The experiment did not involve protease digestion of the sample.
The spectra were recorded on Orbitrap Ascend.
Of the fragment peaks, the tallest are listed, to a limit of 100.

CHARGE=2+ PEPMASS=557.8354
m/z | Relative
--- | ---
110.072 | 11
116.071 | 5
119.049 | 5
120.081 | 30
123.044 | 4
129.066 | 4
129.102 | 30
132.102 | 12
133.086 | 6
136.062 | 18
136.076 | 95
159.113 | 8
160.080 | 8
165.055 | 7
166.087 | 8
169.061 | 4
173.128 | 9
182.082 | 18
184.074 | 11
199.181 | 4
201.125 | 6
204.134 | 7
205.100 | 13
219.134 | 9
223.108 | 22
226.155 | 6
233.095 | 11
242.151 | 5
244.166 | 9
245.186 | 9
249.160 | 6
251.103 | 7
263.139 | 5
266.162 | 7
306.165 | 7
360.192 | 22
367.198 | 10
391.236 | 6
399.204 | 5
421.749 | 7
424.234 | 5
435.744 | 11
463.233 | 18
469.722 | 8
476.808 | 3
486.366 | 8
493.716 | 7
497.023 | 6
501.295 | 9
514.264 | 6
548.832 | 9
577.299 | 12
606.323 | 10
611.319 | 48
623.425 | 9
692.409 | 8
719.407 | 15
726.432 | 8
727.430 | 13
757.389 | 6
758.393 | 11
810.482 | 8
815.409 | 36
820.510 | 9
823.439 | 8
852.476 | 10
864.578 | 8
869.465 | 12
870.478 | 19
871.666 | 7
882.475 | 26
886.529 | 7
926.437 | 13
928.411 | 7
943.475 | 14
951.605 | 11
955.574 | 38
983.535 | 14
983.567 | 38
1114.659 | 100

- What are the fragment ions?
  {"y1 +L": 132.102, "y2 +L": 245.186, "y4 +KL": 486.366, "y5 +H": 623.425, "y7 +LQ": 864.578, "y8 +S": 951.605, "b2 +YS": 251.103, "b6": 757.389, "b7 +L": 870.478, "b7^2": 435.744, "b8 +L": 983.567, "b2-H2O": 233.095, "b7-H2O": 852.476, "a2": 223.108, "a8": 955.574, "precursor-H2O^2": 548.832, "precursor": 1114.659, "imm(H)": 110.072, "imm(Y)": 136.076}

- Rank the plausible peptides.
  - YSLQHKLLL: 99%

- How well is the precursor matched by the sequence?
  By calculation the m/z is 557.8346, which means an error of +1.4 ppm.

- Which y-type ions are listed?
  y1, y2, y4, y5, y7 and y8.

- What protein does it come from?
  Chromodomain-helicase-DNA-binding protein 4 (CHD4, Q14839), residues 892 to 900.

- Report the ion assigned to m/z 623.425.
  The peak at m/z 623.425 is assigned to y5, which represents the last 5 residues (HKLLL), charge 1+.